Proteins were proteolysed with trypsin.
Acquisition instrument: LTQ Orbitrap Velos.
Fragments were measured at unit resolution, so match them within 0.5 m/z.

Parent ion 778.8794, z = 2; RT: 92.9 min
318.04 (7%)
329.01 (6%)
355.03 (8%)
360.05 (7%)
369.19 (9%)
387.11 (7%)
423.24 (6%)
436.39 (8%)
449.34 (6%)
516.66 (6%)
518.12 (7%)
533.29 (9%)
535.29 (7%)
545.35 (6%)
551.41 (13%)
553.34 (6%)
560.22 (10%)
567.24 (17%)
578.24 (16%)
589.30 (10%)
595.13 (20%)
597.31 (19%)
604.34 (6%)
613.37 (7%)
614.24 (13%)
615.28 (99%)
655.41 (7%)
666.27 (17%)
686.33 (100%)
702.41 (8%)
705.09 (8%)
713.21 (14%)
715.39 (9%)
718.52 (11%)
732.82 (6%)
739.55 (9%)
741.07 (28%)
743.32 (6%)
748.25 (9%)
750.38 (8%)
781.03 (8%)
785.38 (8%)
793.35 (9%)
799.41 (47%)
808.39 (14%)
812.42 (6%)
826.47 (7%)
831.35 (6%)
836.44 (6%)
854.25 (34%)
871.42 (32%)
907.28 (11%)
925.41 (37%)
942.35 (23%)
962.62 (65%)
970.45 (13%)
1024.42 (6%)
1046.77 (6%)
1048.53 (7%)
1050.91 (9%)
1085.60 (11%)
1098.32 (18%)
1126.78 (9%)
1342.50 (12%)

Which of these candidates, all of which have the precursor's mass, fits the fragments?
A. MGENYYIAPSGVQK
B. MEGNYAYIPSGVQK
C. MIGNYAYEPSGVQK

MGENYYIAPSGVQK, option A.

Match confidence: 99%
Peak assignments:
  318.04 b_3
  518.12 y_5
  567.24 a_5
  578.24 b_5-NH3
  595.13 b_5
  597.31 y_6-H2O
  615.28 y_6
  686.33 y_7
  713.21 y_13 2+
  741.07 b_6-NH3
  799.41 y_8
  854.25 b_7-NH3
  871.42 b_7
  925.41 b_8-NH3
  942.35 b_8
  962.62 y_9